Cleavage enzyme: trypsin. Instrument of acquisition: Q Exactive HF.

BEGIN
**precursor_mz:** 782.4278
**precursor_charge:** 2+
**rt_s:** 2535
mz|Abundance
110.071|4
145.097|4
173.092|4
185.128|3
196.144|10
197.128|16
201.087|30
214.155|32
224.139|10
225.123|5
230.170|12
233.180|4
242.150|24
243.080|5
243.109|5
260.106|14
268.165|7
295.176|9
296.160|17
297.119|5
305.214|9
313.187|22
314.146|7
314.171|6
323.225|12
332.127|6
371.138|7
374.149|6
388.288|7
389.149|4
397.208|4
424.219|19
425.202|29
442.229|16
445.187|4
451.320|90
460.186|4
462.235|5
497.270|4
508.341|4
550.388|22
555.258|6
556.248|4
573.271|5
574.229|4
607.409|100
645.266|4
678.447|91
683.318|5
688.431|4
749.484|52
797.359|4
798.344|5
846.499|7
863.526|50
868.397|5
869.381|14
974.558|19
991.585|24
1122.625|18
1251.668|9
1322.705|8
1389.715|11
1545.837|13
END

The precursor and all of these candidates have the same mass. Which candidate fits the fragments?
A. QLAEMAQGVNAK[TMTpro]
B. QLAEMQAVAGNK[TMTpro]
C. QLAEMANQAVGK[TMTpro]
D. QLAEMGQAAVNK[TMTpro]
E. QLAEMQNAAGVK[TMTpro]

E, i.e. QLAEMQNAAGVK[TMTpro]. b and y ions that find a matching peak: 9 for A, 10 for B, 12 for C, 9 for D and 14 for E.

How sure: very high
Fragment assignments: 607.41: y3, 678.45: y4, 451.32: y1, 749.48: y5, 863.53: y6, 214.16: a2, 201.09: internal AE, 425.20: b4-NH3, 242.15: b2, 991.59: y7, 550.39: y2, 313.19: b3, 974.56: y7-NH3, 424.22: b4-H2O, 1122.63: y8, 296.16: b3-NH3, 442.23: b4, 869.38: b8-NH3, 260.11: internal MQ, 224.14: b2-H2O, 305.21: cleaved tag, 295.18: b3-H2O, 1251.67: y9, 1322.71: y10, 371.14: internal EMQ-H2O, 314.15: internal QNA, 846.50: y6-NH3, 374.15: internal MQN, 332.13: internal AEM, 555.26: b5-H2O, 314.17: internal LAE, 225.12: b2-NH3, 243.11: internal QN, 683.32: b6-H2O, 798.34: b7-NH3, 573.27: b5, 868.40: b8-H2O, 797.36: b7-H2O, 556.25: b5-NH3, 445.19: internal MQNA, 173.09: internal AE-CO, 460.19: internal AEMQ, 389.15: internal EMQ, 185.13: internal LA